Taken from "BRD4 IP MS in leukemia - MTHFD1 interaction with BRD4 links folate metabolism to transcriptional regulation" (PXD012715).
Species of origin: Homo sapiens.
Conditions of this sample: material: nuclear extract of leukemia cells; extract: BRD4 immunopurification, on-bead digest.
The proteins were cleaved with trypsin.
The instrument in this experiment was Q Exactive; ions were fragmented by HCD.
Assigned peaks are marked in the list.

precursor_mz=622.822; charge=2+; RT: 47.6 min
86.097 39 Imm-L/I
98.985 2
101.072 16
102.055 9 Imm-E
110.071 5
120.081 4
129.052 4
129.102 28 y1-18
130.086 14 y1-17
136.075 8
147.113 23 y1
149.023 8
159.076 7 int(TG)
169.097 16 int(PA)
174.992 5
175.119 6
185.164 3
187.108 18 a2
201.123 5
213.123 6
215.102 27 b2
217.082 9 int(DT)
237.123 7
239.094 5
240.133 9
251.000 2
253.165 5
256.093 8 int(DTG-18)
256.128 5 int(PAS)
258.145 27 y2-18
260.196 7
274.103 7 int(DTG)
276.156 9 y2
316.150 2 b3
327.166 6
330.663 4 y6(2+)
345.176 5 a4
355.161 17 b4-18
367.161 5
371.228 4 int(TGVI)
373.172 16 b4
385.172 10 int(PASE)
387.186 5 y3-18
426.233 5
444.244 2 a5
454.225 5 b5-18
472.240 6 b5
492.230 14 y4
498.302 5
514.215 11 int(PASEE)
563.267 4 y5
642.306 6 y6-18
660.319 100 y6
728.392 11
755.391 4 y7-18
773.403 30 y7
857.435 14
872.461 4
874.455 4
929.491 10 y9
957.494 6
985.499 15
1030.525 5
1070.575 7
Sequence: VDTGVIPASEEK (0.99)
Theoretical neutral mass: 1243.6296 Da | Backbone bonds with an ion: 9 of 11 | Peptide ends: one end was not made by the enzyme | Residues whose order the peaks leave open: V1-D2, S9-E10